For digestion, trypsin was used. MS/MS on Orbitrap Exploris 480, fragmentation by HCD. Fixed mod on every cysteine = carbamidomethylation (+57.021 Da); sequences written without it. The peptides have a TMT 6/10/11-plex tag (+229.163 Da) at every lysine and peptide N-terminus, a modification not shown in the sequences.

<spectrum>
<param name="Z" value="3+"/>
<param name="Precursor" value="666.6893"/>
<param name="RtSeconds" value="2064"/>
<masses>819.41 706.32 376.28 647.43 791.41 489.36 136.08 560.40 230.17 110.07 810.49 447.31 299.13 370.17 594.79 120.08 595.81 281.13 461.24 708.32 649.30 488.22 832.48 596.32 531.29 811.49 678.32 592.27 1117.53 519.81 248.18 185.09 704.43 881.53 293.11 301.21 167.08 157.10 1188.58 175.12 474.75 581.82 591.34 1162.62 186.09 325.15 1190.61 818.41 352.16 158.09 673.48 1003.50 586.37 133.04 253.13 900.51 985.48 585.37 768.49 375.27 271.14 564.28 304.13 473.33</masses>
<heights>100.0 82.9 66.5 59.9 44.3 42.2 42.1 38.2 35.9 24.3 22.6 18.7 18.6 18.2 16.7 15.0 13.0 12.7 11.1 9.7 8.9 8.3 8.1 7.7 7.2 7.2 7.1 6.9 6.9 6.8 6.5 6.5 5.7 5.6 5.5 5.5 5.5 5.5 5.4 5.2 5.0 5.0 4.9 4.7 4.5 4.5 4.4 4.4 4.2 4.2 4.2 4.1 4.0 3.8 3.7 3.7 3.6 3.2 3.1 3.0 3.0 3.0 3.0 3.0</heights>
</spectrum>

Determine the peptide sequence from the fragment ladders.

Precursor record: m/z 666.6893 | charge 3+ | neutral mass 1997.046 Da.

y series from the C-terminal end, starting value H2O + H+ (19.018):
y1 376.28: +357.26 = K(+229.16)
y2 489.36: +113.08 = L/I
y3 560.40: +71.04 = A
y4 647.43: +87.03 = S
y5 810.49: +163.06 = Y
y6 881.53: +71.04 = A
Intact peptide (MH+) less the final y ion: 1116.52 = a gap, left open

b series read N-terminus first; origin at a proton (1.007):
b1 301.21: +300.20 = A with the terminal +229.16
b2 461.24: +160.03 = C(+57.02)
b4 649.30: +188.06 = tentatively G + M, or S + T, order unknown
b5 706.32: +57.02 = G
b6 819.41: +113.09 = L/I
b8 1003.50: +184.09 = tentatively P + S, order unknown
b9 1117.53: +114.03 = N
b10 1188.58: +71.05 = A

Partial sequence: AC[188.06]GL[184.09]NAYSALK. L stands for leucine or isoleucine, which have the same mass.

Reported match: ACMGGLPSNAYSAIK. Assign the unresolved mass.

188.06 = MG (calculated 188.062)
184.09 = PS (calculated 184.085)
Total: 1997.048 Da calculated, 1997.046 Da from the precursor.

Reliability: 99%
Fragment annotation:
- imm(C(cam)), 133.04
- imm(Y), 136.08
- internal PS-CO, 157.10
- internal NA-CO, 158.09
- internal PS-H2O, 167.08
- internal PS, 185.09
- internal NA, 186.09
- tag ion, 230.17
- internal PSN-H2O, 281.13
- internal PSN, 299.13
- b1, 301.21
- internal PSNA, 370.17
- y1, 376.28
- b2, 461.24
- y2, 489.36
- y3, 560.40
- a3, 564.28
- y9-NH3^2+, 581.82
- y4, 647.43
- b4, 649.30
- a5, 678.32
- b5, 706.32
- a6, 791.41
- y5, 810.49
- b6, 819.41
- y6, 881.53
- b8-H2O, 985.48
- b8, 1003.50
- b9, 1117.53
- b10, 1188.58